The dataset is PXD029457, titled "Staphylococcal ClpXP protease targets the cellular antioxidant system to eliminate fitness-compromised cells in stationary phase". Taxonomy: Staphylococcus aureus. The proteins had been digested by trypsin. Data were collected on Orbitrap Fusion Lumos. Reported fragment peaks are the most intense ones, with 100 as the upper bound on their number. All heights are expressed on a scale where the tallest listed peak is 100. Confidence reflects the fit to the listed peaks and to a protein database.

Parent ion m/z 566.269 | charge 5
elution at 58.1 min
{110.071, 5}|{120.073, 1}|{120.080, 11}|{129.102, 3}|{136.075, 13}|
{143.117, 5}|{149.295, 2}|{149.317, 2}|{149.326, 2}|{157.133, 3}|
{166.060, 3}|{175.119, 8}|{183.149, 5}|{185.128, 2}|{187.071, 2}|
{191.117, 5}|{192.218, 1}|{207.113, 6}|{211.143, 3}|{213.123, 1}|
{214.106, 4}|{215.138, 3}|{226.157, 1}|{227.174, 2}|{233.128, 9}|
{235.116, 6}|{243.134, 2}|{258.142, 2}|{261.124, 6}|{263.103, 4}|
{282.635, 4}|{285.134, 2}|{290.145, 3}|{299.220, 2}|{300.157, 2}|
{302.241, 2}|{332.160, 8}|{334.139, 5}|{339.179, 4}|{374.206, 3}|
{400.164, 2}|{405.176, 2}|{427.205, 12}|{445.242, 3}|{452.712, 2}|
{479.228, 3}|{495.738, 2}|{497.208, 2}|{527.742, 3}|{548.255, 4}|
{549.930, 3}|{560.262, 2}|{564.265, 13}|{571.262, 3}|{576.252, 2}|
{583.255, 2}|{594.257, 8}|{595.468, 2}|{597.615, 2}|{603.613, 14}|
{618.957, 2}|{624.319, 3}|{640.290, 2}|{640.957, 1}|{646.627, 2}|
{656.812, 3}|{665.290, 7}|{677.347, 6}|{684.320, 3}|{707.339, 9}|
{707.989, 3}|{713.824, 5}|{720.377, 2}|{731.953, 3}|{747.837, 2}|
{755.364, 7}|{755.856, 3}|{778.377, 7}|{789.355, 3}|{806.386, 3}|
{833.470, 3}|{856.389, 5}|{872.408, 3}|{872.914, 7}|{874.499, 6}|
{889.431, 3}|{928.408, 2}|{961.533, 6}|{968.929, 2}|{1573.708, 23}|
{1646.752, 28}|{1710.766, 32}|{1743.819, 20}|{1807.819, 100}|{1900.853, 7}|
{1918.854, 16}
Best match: LPYAFDALEPHFDKETM(+15.99)EIHHDR [high, 99%]
Calculated monoisotopic mass: 2826.3072 Da | Explained intensity: 69% | Bonds covered: 17 of 22 | From protein: Superoxide dismutase [Mn/Fe] 1 (sodA, P0A0J1) | Position in protein: 8-30 | Organism: Staphylococcus aureus | Precursor neutral mass: 2826.309 Da | Residues whose order the peaks leave open: L1-P2, F5-D6, D13-E15, T16-M17
Assignments: 110.071 (imm H) | 120.080 (imm F) | 136.075 (imm Y) | 157.133 (int AL-CO) | 175.119 (y1) | 183.149 (a2) | 185.128 (int AL) | 187.071 (int DA) | 211.143 (b2) | 214.106 (y3 2+) | 215.138 (int LE-CO) | 233.128 (int PY-CO) | 243.134 (int LE) | 261.124 (int PY) | 263.103 (int FD) | 282.635 (y4 2+) | 285.134 (int HF) | 290.145 (y2) | 300.157 (int DAL) | 332.160 (int PYA) | 334.139 (int AFD) | 339.179 (y5 2+) | 374.206 (b3) | 400.164 (int HFD) | 405.176 (int AFDA) | 427.205 (y3) | 445.242 (b4) | 479.228 (int PYAF) | 495.738 (y8-CH4SO 2+) | 527.742 (y8 2+) | 564.265 (y4) | 583.255 (y9-H2O 2+) | 594.257 (int PYAFD) | 665.290 (int PYAFDA) | 677.347 (y5) | 707.339 (b6) | 713.824 (y11 2+) | 755.364 (b19 3+) | 778.377 (b7) | 789.355 (y6-NH3) | 806.386 (y6) | 889.431 (y7-CH4SO) | 968.929 (y15 2+) | 1573.708 (y12) | 1710.766 (y13) | 1743.819 (y14-CH4SO) | 1807.819 (y14) | 1918.854 (y15-H2O)